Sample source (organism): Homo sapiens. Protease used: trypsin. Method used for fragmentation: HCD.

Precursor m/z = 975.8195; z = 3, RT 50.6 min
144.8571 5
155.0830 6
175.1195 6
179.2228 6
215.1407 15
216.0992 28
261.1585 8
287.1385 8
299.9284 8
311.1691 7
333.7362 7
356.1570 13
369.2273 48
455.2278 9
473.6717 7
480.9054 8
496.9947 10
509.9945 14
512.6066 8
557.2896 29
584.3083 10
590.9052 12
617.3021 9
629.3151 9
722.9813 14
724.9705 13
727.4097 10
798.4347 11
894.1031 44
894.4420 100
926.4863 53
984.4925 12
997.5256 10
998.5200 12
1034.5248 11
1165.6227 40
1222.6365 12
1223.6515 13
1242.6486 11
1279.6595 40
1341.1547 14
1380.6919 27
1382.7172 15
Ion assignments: 175.1195 is y(1)+ +R; 369.2273 is y(3)+ +PP; 557.2896 is y(5)+ +GM; 798.4347 is y(8)+ +AGI; 926.4863 is y(10)+ +GA; 997.5256 is y(11)+ +A; 1165.6227 is y(13)+ +PA; 1222.6365 is y(14)+ +G; 1279.6595 is y(15)+ +G; 1380.6919 is y(16)+ +T; 216.0992 is b(2)+ +SQ; 287.1385 is b(3)+ +A; 356.1570 is b(4)-H2O+; 455.2278 is b(5)-H2O+; 155.0830 is internal GP; 215.1407 is internal LT; 998.5200 is y(11)+ iso1
Putative peptide: SQASVSDPM[Oxidation]NALQSLTGGPAAGAAGIGMPPR
Probability correct: 90%
Alternatives: none in contention
Modified residues: oxidation on M9
Elemental formula: C121H201N37O43S2
Backbone bonds with an ion: 12 of 30
From protein: Mediator of RNA polymerase II transcription subunit 15 (MED15, Q96RN5)
Taxon: Homo sapiens
Observed mass: 2924.437 Da
Residues the ladder does not order: S1-Q2, S4-L15, P19-A20, G22-A23, A24-I26, G27-M28